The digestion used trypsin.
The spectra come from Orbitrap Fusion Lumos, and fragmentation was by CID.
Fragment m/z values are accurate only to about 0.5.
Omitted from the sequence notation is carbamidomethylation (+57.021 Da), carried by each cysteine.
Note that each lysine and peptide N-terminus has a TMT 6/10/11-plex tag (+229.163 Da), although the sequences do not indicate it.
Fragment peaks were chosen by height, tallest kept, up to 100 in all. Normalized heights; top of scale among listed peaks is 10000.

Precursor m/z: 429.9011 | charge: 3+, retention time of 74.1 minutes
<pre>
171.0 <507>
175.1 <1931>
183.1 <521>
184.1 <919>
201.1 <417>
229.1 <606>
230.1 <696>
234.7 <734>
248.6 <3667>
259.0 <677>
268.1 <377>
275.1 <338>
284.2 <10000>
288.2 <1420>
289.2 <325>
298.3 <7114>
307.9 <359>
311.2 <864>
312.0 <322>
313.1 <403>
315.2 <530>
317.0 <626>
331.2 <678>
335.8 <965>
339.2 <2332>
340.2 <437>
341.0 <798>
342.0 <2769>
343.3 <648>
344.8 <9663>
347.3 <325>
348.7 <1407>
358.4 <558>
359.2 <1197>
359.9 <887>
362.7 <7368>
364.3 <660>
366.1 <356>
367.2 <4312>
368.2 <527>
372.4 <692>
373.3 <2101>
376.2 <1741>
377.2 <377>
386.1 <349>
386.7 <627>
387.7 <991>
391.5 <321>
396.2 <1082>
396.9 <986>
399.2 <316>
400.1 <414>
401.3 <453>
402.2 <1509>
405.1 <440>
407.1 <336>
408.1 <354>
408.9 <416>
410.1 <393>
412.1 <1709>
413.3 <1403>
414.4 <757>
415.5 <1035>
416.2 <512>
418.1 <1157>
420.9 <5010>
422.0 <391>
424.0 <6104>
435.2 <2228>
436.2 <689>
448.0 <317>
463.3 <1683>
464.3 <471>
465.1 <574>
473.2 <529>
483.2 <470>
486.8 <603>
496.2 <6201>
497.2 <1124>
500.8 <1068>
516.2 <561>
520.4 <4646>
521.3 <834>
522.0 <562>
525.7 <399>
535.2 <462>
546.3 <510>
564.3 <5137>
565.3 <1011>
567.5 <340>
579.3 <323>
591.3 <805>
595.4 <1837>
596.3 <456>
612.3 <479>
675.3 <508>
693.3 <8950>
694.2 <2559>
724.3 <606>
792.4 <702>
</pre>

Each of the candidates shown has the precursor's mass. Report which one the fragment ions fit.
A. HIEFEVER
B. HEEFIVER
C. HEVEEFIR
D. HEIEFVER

The peptide is HEVEEFIR (C). b and y ions with a match: 5 for A, 11 for B, 17 for C and 8 for D.

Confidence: almost certain
Peaks accounted for:
* 693.3 = y5
* 362.7 = b4²⁺
* 298.3 = b3²⁺
* 496.2 = b2
* 424.0 = precursor-H2O³⁺
* 564.3 = y4
* 367.2 = b1
* 248.6 = b2²⁺
* 694.2 = y5 M+1
* 339.2 = a1
* 435.2 = y3
* 175.1 = y1
* 595.4 = b3
* 288.2 = y2
* 497.2 = b2 M+1
* 500.8 = b6²⁺
* 565.3 = y4 M+1
* 396.9 = y6²⁺
* 184.1 = b1²⁺
* 792.4 = y6
* 436.2 = y3 M+1
* 724.3 = b4
* 368.2 = b1 M+1
* 596.3 = b3 M+1